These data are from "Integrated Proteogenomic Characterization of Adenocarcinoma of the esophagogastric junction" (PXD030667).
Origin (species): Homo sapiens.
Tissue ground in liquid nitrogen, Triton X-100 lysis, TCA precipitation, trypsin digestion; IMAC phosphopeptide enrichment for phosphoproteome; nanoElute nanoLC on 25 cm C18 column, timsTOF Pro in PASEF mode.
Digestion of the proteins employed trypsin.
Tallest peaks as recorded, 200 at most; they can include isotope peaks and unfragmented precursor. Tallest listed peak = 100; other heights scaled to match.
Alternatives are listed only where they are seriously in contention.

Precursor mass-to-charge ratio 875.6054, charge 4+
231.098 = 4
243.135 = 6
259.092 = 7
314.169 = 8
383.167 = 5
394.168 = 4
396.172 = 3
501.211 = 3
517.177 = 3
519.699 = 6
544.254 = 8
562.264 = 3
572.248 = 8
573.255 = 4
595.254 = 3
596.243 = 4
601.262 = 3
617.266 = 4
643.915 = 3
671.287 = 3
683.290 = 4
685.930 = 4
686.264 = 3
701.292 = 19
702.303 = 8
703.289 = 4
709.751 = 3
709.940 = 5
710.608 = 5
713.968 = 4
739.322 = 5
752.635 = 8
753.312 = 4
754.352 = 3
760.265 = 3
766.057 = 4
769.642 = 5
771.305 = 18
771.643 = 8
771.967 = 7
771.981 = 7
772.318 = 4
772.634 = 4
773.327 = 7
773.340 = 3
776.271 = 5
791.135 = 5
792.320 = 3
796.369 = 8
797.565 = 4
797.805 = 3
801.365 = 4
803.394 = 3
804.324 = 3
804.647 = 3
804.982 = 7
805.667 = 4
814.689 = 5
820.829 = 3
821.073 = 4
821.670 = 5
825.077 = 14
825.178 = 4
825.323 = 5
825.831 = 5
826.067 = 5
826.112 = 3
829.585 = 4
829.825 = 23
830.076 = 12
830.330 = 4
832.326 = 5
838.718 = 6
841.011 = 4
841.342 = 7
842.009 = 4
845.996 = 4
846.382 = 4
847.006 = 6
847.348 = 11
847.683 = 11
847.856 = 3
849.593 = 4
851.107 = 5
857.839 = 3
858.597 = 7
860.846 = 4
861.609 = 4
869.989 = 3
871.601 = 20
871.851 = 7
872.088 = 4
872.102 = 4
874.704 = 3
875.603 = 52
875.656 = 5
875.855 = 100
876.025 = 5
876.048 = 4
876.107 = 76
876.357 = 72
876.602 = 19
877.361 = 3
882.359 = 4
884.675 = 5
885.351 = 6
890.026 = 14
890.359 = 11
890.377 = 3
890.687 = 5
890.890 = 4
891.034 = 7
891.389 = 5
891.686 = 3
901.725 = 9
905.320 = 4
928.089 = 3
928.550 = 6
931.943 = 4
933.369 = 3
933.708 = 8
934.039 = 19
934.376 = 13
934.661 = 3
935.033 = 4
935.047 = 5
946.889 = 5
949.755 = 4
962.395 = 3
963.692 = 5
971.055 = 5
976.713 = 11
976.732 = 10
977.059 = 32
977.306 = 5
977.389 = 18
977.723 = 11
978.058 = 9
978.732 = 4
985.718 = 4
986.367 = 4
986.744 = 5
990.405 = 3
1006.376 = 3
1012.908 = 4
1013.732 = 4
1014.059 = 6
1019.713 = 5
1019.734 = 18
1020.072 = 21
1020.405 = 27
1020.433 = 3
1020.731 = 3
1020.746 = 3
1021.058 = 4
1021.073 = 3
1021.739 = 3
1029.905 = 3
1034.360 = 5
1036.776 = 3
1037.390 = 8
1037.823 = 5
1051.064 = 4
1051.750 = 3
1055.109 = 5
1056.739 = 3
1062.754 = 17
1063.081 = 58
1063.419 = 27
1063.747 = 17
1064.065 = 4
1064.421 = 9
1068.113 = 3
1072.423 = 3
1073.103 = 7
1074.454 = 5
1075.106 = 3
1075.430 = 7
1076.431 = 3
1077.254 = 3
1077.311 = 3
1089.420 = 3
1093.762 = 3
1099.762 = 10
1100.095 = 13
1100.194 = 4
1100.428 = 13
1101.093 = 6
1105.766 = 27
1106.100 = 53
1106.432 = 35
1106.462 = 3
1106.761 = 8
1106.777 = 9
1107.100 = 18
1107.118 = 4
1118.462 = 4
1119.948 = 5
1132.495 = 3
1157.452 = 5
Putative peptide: ALEEEEMEQVGQAEHLEEEHDPS[+79.9663]PEEQDR
Confidence: 90%
Elemental formula: C139H212N39O63PS | Intensity explained: 55% | Cleavages seen: 14 of 28 | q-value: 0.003 | Protein: Golgi integral membrane protein 4 (GOLIM4, O00461) | Taxon: Homo sapiens | Neutral mass: 3498.392 Da
Matched peaks: {"773.34": "y6+", "1037.39": "y8+ +PS[+79.9663]", "709.75": "y11++ +EHD", "685.93": "y16+++", "771.31": "y19+++ +GQA", "804.32": "y20+++ +V", "847.01": "y21+++ +Q", "890.03": "y22+++ +E", "933.71": "y23+++ +M", "976.73": "y24+++ +E", "1019.73": "y25+++ +E", "1062.75": "y26+++ +E", "1105.77": "y27+++ +E", "857.84": "y28++++ +L", "314.17": "b3+ +ALE", "572.25": "b5+ +EE", "701.29": "b6+ +E", "832.33": "b7+ +M", "1089.42": "b9+ +EQ", "821.67": "b21+++", "596.24": "y10-H3PO4++", "683.29": "b6-H2O+", "1072.42": "b9-NH3+", "847.35": "b15-NH3++", "544.25": "a5+", "851.11": "precursor-H3PO4++++", "875.60": "precursor++++", "517.18": "int EEEE", "573.26": "b5+ M+1", "686.26": "y16+++ M+1", "771.64": "y19+++ M+1", "771.98": "y19+++ M+2", "772.32": "y19+++ M+3", "847.86": "b15-NH3++ M+1", "875.86": "precursor++++ M+1", "876.11": "precursor++++ M+2", "876.36": "precursor++++ M+3", "890.36": "y22+++ M+1", "890.69": "y22+++ M+2", "934.04": "y23+++ M+1", "934.38": "y23+++ M+2", "977.06": "y24+++ M+1", "977.39": "y24+++ M+2", "977.72": "y24+++ M+3", "1020.07": "y25+++ M+1", "1020.41": "y25+++ M+2", "1020.73": "y25+++ M+3", "1020.75": "y25+++ M+3", "1063.08": "y26+++ M+1", "1063.42": "y26+++ M+2", "1063.75": "y26+++ M+3", "1106.10": "y27+++ M+1", "1106.43": "y27+++ M+2", "1106.76": "y27+++ M+3"}